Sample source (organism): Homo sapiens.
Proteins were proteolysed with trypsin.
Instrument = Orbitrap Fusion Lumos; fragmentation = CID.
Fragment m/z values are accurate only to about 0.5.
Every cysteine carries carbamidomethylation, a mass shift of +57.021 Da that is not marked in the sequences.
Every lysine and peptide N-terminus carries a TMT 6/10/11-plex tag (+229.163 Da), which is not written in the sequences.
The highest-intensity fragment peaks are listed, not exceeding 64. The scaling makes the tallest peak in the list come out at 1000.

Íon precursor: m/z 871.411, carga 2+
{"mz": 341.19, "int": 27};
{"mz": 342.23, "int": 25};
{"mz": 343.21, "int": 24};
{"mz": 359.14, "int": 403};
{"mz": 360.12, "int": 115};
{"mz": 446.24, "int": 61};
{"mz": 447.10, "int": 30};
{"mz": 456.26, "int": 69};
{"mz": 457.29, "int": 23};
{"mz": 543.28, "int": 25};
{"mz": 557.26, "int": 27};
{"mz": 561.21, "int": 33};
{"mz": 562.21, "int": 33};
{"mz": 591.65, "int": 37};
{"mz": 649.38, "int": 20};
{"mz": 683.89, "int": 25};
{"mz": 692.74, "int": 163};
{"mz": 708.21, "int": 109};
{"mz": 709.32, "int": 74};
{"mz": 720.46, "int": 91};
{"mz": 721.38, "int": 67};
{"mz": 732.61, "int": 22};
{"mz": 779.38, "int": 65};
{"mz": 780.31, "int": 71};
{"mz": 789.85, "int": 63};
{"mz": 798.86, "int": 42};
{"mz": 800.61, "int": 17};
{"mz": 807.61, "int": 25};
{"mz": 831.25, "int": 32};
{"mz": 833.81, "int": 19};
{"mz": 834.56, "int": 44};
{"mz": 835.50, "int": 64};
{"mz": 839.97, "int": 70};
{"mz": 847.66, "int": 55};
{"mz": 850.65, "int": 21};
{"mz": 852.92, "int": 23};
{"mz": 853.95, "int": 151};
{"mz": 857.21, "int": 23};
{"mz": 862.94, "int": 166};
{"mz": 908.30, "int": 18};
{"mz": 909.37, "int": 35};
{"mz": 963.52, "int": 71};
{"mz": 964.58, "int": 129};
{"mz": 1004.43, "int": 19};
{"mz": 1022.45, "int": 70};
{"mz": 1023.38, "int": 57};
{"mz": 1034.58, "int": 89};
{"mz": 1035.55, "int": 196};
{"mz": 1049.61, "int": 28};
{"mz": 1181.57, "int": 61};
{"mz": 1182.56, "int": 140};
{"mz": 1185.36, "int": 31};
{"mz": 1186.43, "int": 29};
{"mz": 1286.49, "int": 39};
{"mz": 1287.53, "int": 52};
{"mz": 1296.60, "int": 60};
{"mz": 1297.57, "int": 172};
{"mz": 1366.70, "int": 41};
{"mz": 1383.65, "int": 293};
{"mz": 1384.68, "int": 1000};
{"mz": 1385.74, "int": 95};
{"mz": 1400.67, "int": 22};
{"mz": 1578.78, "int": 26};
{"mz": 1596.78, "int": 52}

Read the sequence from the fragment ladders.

The precursor m/z of 871.411 at charge 2+ translates to a neutral mass of 1740.807 Da.

Stepping through the y ions from the C-terminus, beginning from water plus a proton (19.018):
y? 359.14: +340.12 = an unresolved gap
y? 446.24: +87.10 = S
y? 561.21: +114.97 = D
y? 708.21: +147.00 = perhaps F, or M(+15.99)
y? 779.38: +71.17 = A
y? 908.30: +128.92 = E
y? 1022.45: +114.15 = N
y? 1185.36: +162.91 = Y
y? 1286.49: +101.13 = T
What is left from the last y ion to MH+: 455.32 = a gap that fits E + P, or L/I + L/I, after taking off the terminal +229.16 (order open)

b series, read from the N-terminus, starting from a proton (1.007):
b1 343.21: +342.20 = L/I with the terminal +229.16
b2 456.26: +113.05 = L/I
b3 557.26: +101.00 = T
b4 720.46: +163.20 = Y
b5 834.56: +114.10 = N
b6 963.52: +128.96 = E
b7 1034.58: +71.06 = A
b8 1181.57: +146.99 = perhaps F, or M(+15.99)
b9 1296.60: +115.03 = D
b10 1383.65: +87.05 = S
Remaining mass between the last b ion and MH+ - H2O: 340.15 = an unresolved gap

Combined: LLTYNEA[146.99 Da]DS[340.12 Da]. These steps give only the mass of each gap. Read L as L or I.

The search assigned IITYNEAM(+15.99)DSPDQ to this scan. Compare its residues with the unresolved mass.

M(+15.99) weighs 147.035, for the gap of 146.99.
PDQ weighs 340.138, for the gap of 340.12.
Calculated mass 1740.808 Da; observed 1740.807 Da.

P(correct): 99%
Identified fragments:
y3	359.14
y4	446.24
y5	561.21
y6	708.21
y7	779.38
y8	908.30
y9	1022.45
y10	1185.36
y11	1286.49
b1	343.21
b2	456.26
b3	557.26
b4	720.46
b5	834.56
b6	963.52
b7	1034.58
b8	1181.57
b9	1296.60
b10	1383.65
y3-H2O	341.19
y5-H2O	543.28
y9-H2O	1004.43
b10-NH3	1366.70
b12-NH3	1578.78
y3 iso1	360.12
b2 iso1	457.29
y9 iso1	1023.38
y10 iso1	1186.43